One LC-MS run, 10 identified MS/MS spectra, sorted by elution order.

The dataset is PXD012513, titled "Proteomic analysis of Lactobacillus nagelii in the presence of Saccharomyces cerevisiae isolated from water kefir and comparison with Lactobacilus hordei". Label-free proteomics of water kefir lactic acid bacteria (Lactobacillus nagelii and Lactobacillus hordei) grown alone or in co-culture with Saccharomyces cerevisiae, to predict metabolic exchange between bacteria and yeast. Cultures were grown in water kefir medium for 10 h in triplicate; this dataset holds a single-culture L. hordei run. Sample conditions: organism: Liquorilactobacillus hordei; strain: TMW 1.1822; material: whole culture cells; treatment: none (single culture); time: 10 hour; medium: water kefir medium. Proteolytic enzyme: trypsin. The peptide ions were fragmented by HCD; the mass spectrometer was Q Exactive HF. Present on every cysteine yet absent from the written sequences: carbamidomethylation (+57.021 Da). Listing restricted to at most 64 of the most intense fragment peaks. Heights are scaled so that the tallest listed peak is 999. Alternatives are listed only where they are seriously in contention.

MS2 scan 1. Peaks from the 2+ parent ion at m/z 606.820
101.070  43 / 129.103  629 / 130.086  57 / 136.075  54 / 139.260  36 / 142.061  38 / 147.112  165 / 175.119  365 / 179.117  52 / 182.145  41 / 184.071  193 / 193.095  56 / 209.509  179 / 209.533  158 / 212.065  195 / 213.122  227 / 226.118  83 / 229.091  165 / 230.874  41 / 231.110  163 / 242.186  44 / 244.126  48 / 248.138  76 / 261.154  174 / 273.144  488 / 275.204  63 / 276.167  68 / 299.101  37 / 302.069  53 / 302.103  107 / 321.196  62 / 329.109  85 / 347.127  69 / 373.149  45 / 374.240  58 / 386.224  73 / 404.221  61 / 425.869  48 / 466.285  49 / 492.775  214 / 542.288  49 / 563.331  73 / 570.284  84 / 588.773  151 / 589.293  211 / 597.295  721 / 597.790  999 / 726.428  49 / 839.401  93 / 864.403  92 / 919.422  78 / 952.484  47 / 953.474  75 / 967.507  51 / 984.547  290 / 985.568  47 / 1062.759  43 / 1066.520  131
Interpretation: NNPDRLELNK 90%
Matched peaks: y1-H2O = 129.103 | y1-NH3 = 130.086 | y1 = 147.112 | b2-NH3 = 212.065 | b2 = 229.091 | y2-NH3 = 244.126 | y2 = 261.154 | y3 = 374.240 | y8++ = 492.775 | b7 = 839.401 | b8 = 952.484 | y8-NH3 = 967.507 | y8 = 984.547 | b9 = 1066.520

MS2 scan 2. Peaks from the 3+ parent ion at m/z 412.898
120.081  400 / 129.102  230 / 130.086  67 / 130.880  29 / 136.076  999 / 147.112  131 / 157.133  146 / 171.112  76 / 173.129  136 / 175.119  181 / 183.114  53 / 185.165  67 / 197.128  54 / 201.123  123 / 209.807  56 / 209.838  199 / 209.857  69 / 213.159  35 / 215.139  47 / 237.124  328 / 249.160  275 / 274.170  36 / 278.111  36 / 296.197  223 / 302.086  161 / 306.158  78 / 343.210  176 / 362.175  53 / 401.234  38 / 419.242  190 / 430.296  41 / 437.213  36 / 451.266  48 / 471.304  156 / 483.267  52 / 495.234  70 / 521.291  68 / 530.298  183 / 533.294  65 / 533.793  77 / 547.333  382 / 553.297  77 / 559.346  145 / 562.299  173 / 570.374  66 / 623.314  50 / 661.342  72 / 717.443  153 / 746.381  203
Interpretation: LGTTM[Oxidation]FVKPAR 99%
Matched peaks: immonium F = 120.081 | b2 = 171.112 | y1 = 175.119 | y3 = 343.210 | y8-CH4SO++ = 451.266 | y4 = 471.304 | y8++ = 483.267 | y10-CH4SO++ = 530.298 | y9++ = 533.793 | y10-H2O++ = 553.297 | y10++ = 562.299 | y5 = 570.374 | y6 = 717.443

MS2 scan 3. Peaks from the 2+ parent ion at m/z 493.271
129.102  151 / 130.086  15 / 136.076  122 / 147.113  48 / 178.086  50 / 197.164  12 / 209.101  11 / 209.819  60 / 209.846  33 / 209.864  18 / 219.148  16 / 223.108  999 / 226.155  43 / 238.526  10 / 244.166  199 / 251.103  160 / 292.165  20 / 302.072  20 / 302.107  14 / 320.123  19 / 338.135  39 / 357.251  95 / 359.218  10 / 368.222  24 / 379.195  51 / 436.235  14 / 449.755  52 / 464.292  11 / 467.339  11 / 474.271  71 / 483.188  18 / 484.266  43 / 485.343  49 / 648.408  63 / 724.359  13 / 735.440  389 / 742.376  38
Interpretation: SYSYKLPK 99%
Matched peaks: y1-H2O = 129.102 | y1-NH3 = 130.086 | immonium Y = 136.076 | y1 = 147.113 | a2 = 223.108 | y2-H2O = 226.155 | y2 = 244.166 | b2 = 251.103 | int(YK) = 292.165 | b3-H2O = 320.123 | b3 = 338.135 | y3 = 357.251 | y6-H2O++ = 359.218 | y6++ = 368.222 | int(SYK) = 379.195 | y7++ = 449.755 | b4-H2O = 483.188 | prec-H2O++ = 484.266 | y4 = 485.343 | y5 = 648.408 | y6 = 735.440 | b6 = 742.376

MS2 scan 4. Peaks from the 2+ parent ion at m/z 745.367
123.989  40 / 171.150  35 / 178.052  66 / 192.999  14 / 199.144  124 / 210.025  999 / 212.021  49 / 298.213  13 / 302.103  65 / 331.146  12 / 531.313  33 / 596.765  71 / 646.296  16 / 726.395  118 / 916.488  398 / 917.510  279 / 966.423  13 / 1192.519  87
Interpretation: VVVPEEEETETTK 90%
Matched peaks: a2 = 171.150 | b2 = 199.144 | b3 = 298.213 | y10++ = 596.765 | y11++ = 646.296 | y8 = 966.423 | y10 = 1192.519

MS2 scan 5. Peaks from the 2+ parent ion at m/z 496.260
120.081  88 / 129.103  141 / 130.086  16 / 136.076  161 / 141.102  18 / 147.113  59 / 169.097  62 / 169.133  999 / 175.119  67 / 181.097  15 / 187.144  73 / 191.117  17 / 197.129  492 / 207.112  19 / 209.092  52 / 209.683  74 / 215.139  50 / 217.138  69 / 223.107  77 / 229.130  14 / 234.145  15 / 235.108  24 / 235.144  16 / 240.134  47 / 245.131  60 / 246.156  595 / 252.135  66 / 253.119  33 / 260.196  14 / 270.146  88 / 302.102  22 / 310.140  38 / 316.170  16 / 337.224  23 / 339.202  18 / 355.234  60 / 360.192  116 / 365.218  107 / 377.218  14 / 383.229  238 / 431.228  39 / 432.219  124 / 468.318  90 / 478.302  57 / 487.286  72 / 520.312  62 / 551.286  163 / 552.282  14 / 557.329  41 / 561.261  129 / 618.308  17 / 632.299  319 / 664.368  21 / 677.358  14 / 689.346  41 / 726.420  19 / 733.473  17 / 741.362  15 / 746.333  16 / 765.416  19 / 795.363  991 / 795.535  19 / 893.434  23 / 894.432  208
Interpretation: EPTIGM[Oxidation]ISK 90%
Matched peaks: y1-H2O = 129.103 | y1-NH3 = 130.086 | y1 = 147.113 | b2-H2O = 209.092 | y2 = 234.145 | b3-H2O = 310.140 | y5-CH4SO = 487.286 | y5 = 551.286 | y6 = 664.368 | y7 = 765.416

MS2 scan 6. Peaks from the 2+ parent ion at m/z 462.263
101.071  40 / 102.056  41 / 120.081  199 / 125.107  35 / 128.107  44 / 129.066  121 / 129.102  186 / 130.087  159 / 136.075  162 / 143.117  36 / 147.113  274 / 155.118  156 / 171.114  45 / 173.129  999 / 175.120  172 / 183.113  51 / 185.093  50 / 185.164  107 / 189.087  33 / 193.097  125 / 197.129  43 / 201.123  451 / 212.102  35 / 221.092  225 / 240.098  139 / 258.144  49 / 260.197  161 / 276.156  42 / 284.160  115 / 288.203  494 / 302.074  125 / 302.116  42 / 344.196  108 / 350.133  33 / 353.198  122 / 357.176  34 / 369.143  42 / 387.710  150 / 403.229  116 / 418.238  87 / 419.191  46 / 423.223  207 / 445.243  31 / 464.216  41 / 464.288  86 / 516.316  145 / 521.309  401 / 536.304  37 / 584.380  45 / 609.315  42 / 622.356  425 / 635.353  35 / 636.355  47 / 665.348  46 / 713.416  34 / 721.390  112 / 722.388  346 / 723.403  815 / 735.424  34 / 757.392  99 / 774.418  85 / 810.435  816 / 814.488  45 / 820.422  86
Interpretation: LSTTGGFLK 99%
Matched peaks: immonium F = 120.081 | y1-H2O = 129.102 | y1-NH3 = 130.087 | y1 = 147.113 | a2 = 173.129 | b2-H2O = 183.113 | int(ST) = 189.087 | b2 = 201.123 | y2 = 260.197 | b3-H2O = 284.160 | y7-H2O++ = 353.198 | y4 = 464.288 | y5 = 521.309 | y6 = 622.356 | y7 = 723.403 | y8 = 810.435

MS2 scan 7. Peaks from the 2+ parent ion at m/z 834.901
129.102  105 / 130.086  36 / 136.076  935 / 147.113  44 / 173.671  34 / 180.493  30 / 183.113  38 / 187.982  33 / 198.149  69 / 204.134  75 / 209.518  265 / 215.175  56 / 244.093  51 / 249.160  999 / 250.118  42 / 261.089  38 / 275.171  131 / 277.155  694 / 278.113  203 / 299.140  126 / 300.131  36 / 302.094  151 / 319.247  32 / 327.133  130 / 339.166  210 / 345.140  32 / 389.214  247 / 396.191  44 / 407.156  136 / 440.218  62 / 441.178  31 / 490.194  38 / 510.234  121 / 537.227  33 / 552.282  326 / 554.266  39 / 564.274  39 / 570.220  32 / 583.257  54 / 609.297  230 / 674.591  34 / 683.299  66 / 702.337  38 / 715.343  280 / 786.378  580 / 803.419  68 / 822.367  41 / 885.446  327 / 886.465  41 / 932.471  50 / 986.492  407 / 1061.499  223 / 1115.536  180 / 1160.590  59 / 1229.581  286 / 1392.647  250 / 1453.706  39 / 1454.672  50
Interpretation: LYYNETVAYYNAGK 99%
Matched peaks: y1-H2O = 129.102 | y1-NH3 = 130.086 | immonium Y = 136.076 | y1 = 147.113 | y2 = 204.134 | int(NE) = 244.093 | a2 = 249.160 | int(YN-CO) = 250.118 | y3 = 275.171 | b2 = 277.155 | int(YN) = 278.113 | int(YY-CO) = 299.140 | int(YY) = 327.133 | int(NET) = 345.140 | y4 = 389.214 | int(YNE) = 407.156 | b3 = 440.218 | int(YYN) = 441.178 | y5 = 552.282 | b4 = 554.266 | int(YYNE) = 570.220 | b5 = 683.299 | y6 = 715.343 | y7 = 786.378 | y8 = 885.446 | y9 = 986.492 | y10 = 1115.536 | y11 = 1229.581 | y12 = 1392.647

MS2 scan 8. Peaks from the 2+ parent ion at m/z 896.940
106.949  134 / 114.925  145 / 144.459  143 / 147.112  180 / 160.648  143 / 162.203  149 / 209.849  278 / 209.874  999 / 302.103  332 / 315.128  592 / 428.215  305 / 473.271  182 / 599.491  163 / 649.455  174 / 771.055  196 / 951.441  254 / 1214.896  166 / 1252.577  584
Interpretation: GEQILSDVYNSNPSAAK 90%
Matched peaks: y1 = 147.112 | b3 = 315.128 | b4 = 428.215 | y5 = 473.271 | y9 = 951.441 | y12 = 1252.577

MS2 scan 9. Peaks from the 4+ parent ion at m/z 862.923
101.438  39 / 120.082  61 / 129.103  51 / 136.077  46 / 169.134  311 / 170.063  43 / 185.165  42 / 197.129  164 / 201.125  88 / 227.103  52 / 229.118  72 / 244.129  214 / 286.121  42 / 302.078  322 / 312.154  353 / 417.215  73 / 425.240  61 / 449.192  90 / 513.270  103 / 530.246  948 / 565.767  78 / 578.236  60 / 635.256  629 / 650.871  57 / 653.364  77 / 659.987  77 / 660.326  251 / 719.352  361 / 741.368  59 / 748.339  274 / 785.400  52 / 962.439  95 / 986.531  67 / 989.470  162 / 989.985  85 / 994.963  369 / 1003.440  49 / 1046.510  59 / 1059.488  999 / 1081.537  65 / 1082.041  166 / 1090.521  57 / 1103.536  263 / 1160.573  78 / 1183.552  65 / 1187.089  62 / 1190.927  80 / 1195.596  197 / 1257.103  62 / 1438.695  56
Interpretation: LDPETGKPTLNLNDKGSYFDLAPVDLGENCR 90%
Matched peaks: immonium F = 120.082 | immonium Y = 136.077 | int(PV-CO) = 169.134 | int(PV) = 197.129 | a2 = 201.125 | int(PE) = 227.103 | b2 = 229.118 | int(DK) = 244.129 | int(PVD) = 312.154 | int(PVDL) = 425.240 | y3 = 449.192 | int(PETGK) = 513.270 | y9++ = 530.246 | y10++ = 565.767 | y4 = 578.236 | y5 = 635.256 | int(PTLNLN) = 653.364 | y6 = 748.339 | y8 = 962.439 | y9 = 1059.488 | b20++ = 1103.536 | b22-NH3++ = 1187.089 | b22++ = 1195.596 | y26-NH3++ = 1438.695

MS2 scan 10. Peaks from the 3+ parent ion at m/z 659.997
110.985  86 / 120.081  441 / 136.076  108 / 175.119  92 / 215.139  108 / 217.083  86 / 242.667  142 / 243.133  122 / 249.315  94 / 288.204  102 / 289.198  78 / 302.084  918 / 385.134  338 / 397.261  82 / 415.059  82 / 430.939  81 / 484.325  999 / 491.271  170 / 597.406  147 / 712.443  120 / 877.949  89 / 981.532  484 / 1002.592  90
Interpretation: ELLSEYDFPGDDIPVIR 90%
Matched peaks: immonium F = 120.081 | immonium Y = 136.076 | y1 = 175.119 | a2 = 215.139 | int(SE) = 217.083 | y4++ = 242.667 | b2 = 243.133 | y2 = 288.204 | int(PGDD) = 385.134 | y4 = 484.325 | y9++ = 491.271 | y5 = 597.406 | y6 = 712.443 | y9 = 981.532